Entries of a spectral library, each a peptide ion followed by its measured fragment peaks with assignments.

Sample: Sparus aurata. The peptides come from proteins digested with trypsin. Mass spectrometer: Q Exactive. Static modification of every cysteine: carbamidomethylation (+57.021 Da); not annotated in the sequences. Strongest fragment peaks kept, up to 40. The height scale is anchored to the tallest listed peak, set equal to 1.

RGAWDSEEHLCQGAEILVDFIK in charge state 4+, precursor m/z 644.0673
<185.164, 0.16>
<199.180, 0.13>
<215.138, 0.12>
<259.179, 0.11>
<260.196, 0.24> y_2
<263.101, 0.11> int. DF
<287.174, 0.11>
<328.185, 0.20> int. LVD
<362.169, 0.22> int. VDF
<407.263, 0.23> y_3
<447.258, 0.16>
<475.253, 0.18> int. LVDF
<522.289, 0.41> y_4
<534.726, 0.45> b_9++
<586.270, 0.25> b_5
<591.267, 0.25> b_10++
<592.804, 0.20>
<621.357, 0.85> y_5
<625.778, 0.11>
<657.284, 0.16>
<660.380, 0.14>
<671.282, 0.52> b_11++
<679.795, 0.29>
<734.441, 0.89> y_6
<735.310, 0.31> b_12++
<755.309, 0.12> b_13-NH3++
<763.821, 0.84> b_13++
<785.340, 0.14>
<788.411, 0.14>
<799.340, 0.65> b_14++
<802.342, 0.11> b_7
<847.524, 0.31> y_7
<849.861, 0.14>
<863.861, 1.00> b_15++
<920.401, 0.12> b_16++
<931.384, 0.34> b_8
<976.567, 0.21> y_8
<998.547, 0.18>
<1068.443, 0.22> b_9
<1181.528, 0.27> b_10
Estimated confidence: 99%

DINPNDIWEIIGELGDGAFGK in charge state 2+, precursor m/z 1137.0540
<175.118, 0.14>
<196.453, 0.14>
<201.122, 0.34> a_2
<204.133, 0.17> y_2
<212.101, 0.14>
<228.132, 0.16>
<229.117, 0.20> b_2
<244.164, 0.19>
<272.159, 0.32>
<282.896, 0.15>
<327.128, 0.57> int. PND
<351.201, 0.18> y_3
<385.243, 0.21>
<412.216, 0.16> a_4
<440.211, 0.27> b_4
<441.169, 0.16> int. NPND
<479.258, 0.37> y_5
<482.258, 0.17>
<595.342, 0.19>
<651.308, 0.24> y_7
<669.282, 0.16> b_6
<750.450, 0.15>
<764.390, 0.26> y_8
<785.793, 0.16>
<920.551, 0.23>
<950.453, 0.78> y_10
<1007.582, 0.31>
<1063.536, 0.38> y_11
<1125.649, 0.20>
<1176.623, 0.22> y_12
<1249.708, 0.40>
<1305.658, 0.27> y_13
<1378.740, 0.35>
<1479.796, 0.61>
<1491.742, 0.44> y_14
<1550.833, 1.00>
<1663.917, 0.31>
<1768.040, 0.16>
<1777.959, 0.51>
<1891.050, 0.20>
Estimated confidence: 99%

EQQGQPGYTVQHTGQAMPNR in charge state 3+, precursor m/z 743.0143
<167.054, 0.29>
<171.111, 0.19>
<175.118, 0.50> y_1
<185.090, 0.21>
<196.456, 0.30>
<225.041, 0.21>
<226.116, 0.34>
<240.097, 0.52> b_2-H2O
<260.104, 0.23>
<282.894, 0.21>
<299.060, 0.66>
<301.057, 0.20>
<314.145, 0.24> int. QQG
<317.125, 0.34>
<334.173, 0.26>
<341.216, 0.96>
<354.211, 0.20>
<359.025, 0.34>
<368.154, 0.36> b_3-H2O
<386.211, 0.41> y_3
<425.176, 0.24> b_4-H2O
<442.012, 0.19>
<562.240, 0.27>
<670.324, 0.19> y_12++
<693.771, 0.20>
<713.392, 0.30>
<725.393, 0.22>
<773.364, 0.26> y_7
<780.361, 0.23> y_14++
<785.839, 0.30>
<820.389, 0.23> y_15-NH3++
<828.896, 1.00> y_15++
<874.411, 0.28> y_8
<896.365, 0.23>
<1011.468, 0.48> y_9
<1030.475, 0.22>
<1056.395, 0.30>
<1139.522, 0.25> y_10
<1226.501, 0.29>
<1768.066, 0.22>
Estimated confidence: 99%

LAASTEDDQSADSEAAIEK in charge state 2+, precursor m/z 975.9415
<147.112, 0.22> y_1
<157.133, 0.39> a_2
<159.075, 0.10> int. AS
<185.127, 1.00> b_2
<242.111, 0.14>
<256.164, 0.40> b_3
<257.123, 0.15>
<258.143, 0.38> y_2-H2O
<276.154, 0.49> y_2
<300.117, 0.13>
<311.133, 0.11>
<328.159, 0.10>
<343.195, 0.10> b_4
<346.123, 0.10> int. TED
<355.196, 0.11>
<388.253, 0.17>
<389.215, 0.16>
<389.237, 0.33> y_3
<424.217, 0.18>
<459.289, 0.22>
<460.274, 0.39> y_4
<531.310, 0.38> y_5
<571.285, 0.10>
<573.284, 0.10> b_6
<588.311, 0.53>
<660.353, 0.14> y_6
<701.393, 0.30>
<747.383, 0.40> y_7
<862.408, 0.45> y_8
<927.495, 0.15>
<933.446, 0.49> y_9
<1020.477, 0.96> y_10
<1131.512, 0.24> y_11-NH3
<1148.531, 0.26> y_11
<1263.563, 0.37> y_12
<1378.588, 0.58> y_13
<1489.620, 0.11> y_14-H2O
<1507.631, 0.44> y_14
<1608.678, 0.31> y_15
<1695.710, 0.21> y_16
Estimated confidence: 99%